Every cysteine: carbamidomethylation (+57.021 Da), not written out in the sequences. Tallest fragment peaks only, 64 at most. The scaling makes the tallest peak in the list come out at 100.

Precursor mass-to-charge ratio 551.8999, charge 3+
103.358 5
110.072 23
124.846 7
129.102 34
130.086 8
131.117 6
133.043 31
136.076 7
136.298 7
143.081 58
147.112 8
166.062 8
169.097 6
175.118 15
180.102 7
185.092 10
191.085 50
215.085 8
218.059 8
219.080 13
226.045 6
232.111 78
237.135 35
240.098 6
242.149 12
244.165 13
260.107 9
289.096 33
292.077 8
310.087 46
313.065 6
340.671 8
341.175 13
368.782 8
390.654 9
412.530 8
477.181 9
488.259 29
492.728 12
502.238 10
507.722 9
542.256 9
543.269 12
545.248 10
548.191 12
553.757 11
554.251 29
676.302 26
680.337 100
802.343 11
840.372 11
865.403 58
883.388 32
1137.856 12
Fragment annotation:
mz,ion
147.112,y(1)
676.302,y(6)
553.757,y(10)(2+)
260.107,b(2)
548.191,b(5)
129.102,y(1)-H2O
130.086,y(1)-NH3
545.248,y(10)-NH3(2+)
133.043,a(1)
232.111,a(2)
289.096,internal CGA
110.072,imm(H)
Proposed sequence: CVCGAPSM(ox)VGTM(ox)SHK
ID confidence: very likely
Modifications: oxidation on M8 and oxidation on M12; Chemical formula: C64H108N20O23S4; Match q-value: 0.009; Observed mass: 1652.678 Da; Stretches of unproven order: C1-V2, C3-A5, P6-V9, G10-H14

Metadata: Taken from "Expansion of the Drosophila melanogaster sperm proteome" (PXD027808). This sample is of Drosophila melanogaster origin. The sample: strain: w1118; material: sperm from seminal vesicles; time: 7 days old; medium: cornmeal medium. Proteolytic enzyme: trypsin. The data come from Q Exactive.